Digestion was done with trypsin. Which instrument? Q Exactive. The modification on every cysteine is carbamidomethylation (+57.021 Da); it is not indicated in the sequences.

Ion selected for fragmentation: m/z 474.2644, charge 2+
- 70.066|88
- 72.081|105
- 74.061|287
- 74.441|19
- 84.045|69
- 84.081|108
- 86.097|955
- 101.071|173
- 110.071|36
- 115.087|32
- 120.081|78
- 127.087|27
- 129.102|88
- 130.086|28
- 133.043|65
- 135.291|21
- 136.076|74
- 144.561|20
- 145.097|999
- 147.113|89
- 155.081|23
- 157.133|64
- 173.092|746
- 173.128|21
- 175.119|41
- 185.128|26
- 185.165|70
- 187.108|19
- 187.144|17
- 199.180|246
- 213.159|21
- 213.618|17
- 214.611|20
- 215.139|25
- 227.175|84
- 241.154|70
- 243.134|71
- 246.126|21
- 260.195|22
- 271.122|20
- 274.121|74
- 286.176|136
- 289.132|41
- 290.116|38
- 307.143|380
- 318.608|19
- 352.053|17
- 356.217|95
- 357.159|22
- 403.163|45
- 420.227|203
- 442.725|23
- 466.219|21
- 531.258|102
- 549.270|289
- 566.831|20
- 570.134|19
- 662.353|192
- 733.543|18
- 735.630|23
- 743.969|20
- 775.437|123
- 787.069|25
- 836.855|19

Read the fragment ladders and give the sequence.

The precursor is at m/z 474.2644, its charge is 2+, and its neutral mass is 946.514 Da.

y series (read from the C-terminus; start 19.018, water plus a proton):
y1 147.113: +128.095 = K
y2 307.143: +160.030 = C(+57.02)
y3 420.227: +113.084 = L/I
y4 549.270: +129.043 = E
y5 662.353: +113.083 = L/I
y6 775.437: +113.084 = L/I
Subtracting the last y ion from MH+: 172.08 = perhaps A + T (order unknown)

The b-ion series, read from the N-terminus, with a start of 1.007 (one proton):
b2 173.092: +172.085 = perhaps A + T (order unknown)
b3 286.176: +113.084 = L/I

What the steps support is (172.085 Da)LLELCK; they leave the rest open. L = Leu or Ile.

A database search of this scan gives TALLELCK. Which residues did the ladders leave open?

172.085 Da is TA, whose residues add up to 172.085.
Its calculated mass is 946.516 Da, and the precursor gives 946.514.

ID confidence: confident
Annotated peaks: a2 = 145.097; L/I immonium = 86.097; b2 = 173.092; y2 = 307.143; y4 = 549.270; a1 = 74.061; internal LL-CO = 199.180; y3 = 420.227; y5 = 662.353; b3 = 286.176; y6 = 775.437; K-NH3 immonium = 84.081; y4-H2O = 531.258; internal LLE = 356.217; y1 = 147.113; y1-H2O = 129.102; internal LL = 227.175; internal LC = 274.121; internal LE = 243.134; E-H2O immonium = 84.045; C(cam) immonium = 133.043; internal AL-CO = 157.133; internal ELC = 403.163; y2-H2O = 289.132; y2-NH3 = 290.116; y1-NH3 = 130.086; internal AL = 185.128; internal LE-CO = 215.139; b2-H2O = 155.081; internal LC-CO = 246.126